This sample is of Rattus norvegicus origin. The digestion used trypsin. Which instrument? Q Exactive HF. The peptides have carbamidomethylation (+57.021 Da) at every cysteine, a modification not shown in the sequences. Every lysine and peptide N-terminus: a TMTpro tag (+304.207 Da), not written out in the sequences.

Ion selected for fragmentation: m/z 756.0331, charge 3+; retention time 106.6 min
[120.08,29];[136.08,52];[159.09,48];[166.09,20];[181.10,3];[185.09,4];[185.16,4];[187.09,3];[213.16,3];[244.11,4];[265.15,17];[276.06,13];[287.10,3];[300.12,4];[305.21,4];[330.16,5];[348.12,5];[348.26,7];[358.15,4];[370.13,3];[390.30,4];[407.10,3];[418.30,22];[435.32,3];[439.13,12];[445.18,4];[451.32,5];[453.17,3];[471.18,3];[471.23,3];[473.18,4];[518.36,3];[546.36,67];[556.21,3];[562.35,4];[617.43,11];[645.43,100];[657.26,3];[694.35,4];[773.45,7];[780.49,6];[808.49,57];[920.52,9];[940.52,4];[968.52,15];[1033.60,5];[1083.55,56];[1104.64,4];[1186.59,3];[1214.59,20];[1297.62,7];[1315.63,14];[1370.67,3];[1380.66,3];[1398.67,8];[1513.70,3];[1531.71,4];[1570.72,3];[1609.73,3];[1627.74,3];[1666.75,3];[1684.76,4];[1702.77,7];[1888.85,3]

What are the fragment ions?
120.08 = Imm-F, 136.08 = Imm-Y, 159.09 = Imm-W, 166.09 = y1, 185.16 = internal IV-CO, 213.16 = internal IV, 244.11 = internal GW, 265.15 = y2, 276.06 = internal CD, 287.10 = internal DGGG, 305.21 = intact tag, 348.12 = internal DMT, 358.15 = internal GGGW, 390.30 = a1, 407.10 = internal CDM, 418.30 = b1, 439.13 = internal YCD, 518.36 = a2, 546.36 = b2, 617.43 = a3, 645.43 = b3, 780.49 = a4, 808.49 = b4, 940.52 = a5, 968.52 = b5, 1083.55 = b6, 1186.59 = a7, 1214.59 = b7, 1297.62 = b8-H2O, 1315.63 = b8, 1398.67 = b9-H2O, 1513.70 = b10-H2O, 1531.71 = b10, 1570.72 = b11-H2O, 1627.74 = b12-H2O, 1684.76 = b13-H2O, 1702.77 = b13, 1888.85 = b14

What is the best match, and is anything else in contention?
LQVYCDMTTDGGGWIVF 99%

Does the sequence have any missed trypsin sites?
No missed cleavages.

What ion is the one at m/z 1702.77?
The ion b13 accounts for m/z 1702.77: the first 13 residues (LQVYCDMTTDGGG), charge 1+.

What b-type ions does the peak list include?
b1, b2, b3, b4, b5, b6, b7, b8, b10, b13 and b14.